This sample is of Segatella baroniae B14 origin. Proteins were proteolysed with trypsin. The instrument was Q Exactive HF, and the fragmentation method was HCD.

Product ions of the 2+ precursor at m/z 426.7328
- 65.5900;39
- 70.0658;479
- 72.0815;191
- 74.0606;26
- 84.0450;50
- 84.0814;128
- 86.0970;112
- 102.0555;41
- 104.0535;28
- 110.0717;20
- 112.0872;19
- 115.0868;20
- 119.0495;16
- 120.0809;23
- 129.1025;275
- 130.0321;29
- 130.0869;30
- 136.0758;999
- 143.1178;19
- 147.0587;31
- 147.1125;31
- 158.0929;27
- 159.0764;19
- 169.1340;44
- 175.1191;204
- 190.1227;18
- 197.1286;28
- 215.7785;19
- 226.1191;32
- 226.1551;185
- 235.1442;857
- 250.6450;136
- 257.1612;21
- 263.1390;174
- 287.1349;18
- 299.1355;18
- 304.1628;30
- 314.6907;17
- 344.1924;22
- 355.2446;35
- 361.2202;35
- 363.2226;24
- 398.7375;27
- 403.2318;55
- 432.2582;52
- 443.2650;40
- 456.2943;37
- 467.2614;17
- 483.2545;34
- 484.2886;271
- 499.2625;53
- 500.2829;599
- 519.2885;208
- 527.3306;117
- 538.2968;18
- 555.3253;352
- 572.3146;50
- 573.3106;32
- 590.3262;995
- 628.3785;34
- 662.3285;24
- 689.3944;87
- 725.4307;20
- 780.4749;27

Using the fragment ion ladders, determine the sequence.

Precursor neutral mass is 851.451 Da (m/z 426.7328, charge state 2+).

y ions: C-terminus first, starting mass water plus a proton (19.018):
y1 175.1191: +156.1013 = R
y3 361.2202: +186.1011 = possibly S + V (order not shown)
y4 432.2582: +71.0380 = A
y5 519.2885: +87.0303 = S
y6 590.3262: +71.0377 = A
y7 689.3944: +99.0682 = V
Intact peptide (MH+) less the final y ion: 163.06 = Y

That gives YVASA[gap 186.1011]R; these steps do not settle the rest.

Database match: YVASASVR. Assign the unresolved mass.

186.1011 = SV (calculated 186.100)
Whole peptide: calculated 851.450 Da, measured 851.451.

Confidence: confident, 99%
Labelled peaks: {"72.08": "imm(V)", "112.09": "imm(R-17)", "136.08": "imm(Y)", "158.09": "y1-17", "159.08": "AS internal", "175.12": "y1", "235.14": "a2", "257.16": "y2-17", "263.14": "b2", "344.19": "y3-17", "361.22": "y3", "432.26": "y4", "519.29": "y5", "572.31": "y6-18", "590.33": "y6", "689.39": "y7"}
Apparently also in the isolation window: RVVEAPKPVER, 3+, precursor 427.25. Ions: y2 304.16, b3 355.24, y3 403.23, b4 484.29, y4 500.28, b5 555.33, y5 628.38, y6 725.43, b7 780.47